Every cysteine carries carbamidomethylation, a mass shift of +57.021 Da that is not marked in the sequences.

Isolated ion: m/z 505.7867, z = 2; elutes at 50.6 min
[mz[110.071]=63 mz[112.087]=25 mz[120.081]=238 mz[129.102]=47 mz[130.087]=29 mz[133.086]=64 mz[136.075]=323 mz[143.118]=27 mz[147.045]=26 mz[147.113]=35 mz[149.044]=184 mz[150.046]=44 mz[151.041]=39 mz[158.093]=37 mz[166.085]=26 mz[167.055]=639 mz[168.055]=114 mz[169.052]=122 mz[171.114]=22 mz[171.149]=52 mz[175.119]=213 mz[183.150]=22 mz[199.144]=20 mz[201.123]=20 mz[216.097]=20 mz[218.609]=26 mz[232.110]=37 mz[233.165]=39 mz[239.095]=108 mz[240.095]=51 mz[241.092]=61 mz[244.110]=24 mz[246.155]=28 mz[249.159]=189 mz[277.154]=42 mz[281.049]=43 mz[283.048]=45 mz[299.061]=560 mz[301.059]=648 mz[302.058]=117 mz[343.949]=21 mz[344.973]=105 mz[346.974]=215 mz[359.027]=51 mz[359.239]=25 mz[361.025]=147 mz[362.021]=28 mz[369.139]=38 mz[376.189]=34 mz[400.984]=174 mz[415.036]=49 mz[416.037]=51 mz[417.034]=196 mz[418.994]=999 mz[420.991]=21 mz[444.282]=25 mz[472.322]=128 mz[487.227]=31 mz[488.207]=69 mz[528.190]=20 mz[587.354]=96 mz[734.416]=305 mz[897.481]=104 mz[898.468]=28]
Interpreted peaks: [(175.119, "y1+"), (246.155, "y2+"), (359.239, "y3+"), (472.322, "y4+"), (587.354, "y5+"), (734.416, "y6+"), (897.481, "y7+"), (277.154, "b2+"), (158.093, "y1-NH3+"), (249.159, "a2+"), (112.087, "immonium R-NH3"), (120.081, "immonium F"), (136.075, "immonium Y")]
Peptide matches:
#1 IYFDLIAR | confident
Mods: none | Formula: C49H75N11O12 | Precursor error: -0.8 ppm | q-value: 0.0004 | Measured neutral mass: 1009.559 Da | Residues whose order the peaks leave open: none

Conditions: Enzyme: trypsin. Acquisition: HCD on Q Exactive.